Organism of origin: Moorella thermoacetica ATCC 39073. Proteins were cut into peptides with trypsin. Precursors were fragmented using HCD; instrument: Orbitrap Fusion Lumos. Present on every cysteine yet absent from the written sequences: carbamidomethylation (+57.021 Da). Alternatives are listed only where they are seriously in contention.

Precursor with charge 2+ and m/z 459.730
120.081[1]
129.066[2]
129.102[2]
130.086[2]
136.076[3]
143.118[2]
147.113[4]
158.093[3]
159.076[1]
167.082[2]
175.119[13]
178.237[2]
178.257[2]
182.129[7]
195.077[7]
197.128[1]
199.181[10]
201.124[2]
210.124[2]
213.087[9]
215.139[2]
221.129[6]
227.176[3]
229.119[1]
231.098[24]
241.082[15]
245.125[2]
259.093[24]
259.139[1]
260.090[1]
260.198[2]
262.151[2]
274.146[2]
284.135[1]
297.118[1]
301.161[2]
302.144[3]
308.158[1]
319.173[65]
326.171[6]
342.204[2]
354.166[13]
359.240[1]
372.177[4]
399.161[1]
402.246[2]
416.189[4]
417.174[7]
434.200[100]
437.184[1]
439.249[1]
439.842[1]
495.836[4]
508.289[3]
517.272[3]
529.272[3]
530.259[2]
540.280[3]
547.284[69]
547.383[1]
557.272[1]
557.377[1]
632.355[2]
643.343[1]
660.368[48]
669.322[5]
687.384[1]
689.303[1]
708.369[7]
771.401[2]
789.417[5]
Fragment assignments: 175.119 is y1; 262.151 is y2; 319.173 is y3; 434.200 is y4; 547.284 is y5; 274.146 is y5^2; 660.368 is y6; 789.417 is y7; 259.093 is b2; 372.177 is b3; 158.093 is y1-17; 245.125 is y2-17; 301.161 is y3-18; 302.144 is y3-17; 416.189 is y4-18; 417.174 is y4-17; 529.272 is y5-18; 530.259 is y5-17; 643.343 is y6-17; 771.401 is y7-18; 241.082 is b2-18; 354.166 is b3-18; 231.098 is a2; 199.181 is LL-28 internal; 201.124 is LD-28 internal; 227.176 is LL internal; 229.119 is LD internal; 260.090 is DGS internal; 342.204 is LLD internal
Putative peptide: EELLDGSR
ID confidence: very strong
Lower-ranked matches: none
Modifications: none
Molecular formula: C37H63N11O16
Calculated mass: 917.4454 Da
Share of listed intensity explained: 80%
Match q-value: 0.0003
Neutral mass: 917.445 Da
Order taken from the database: none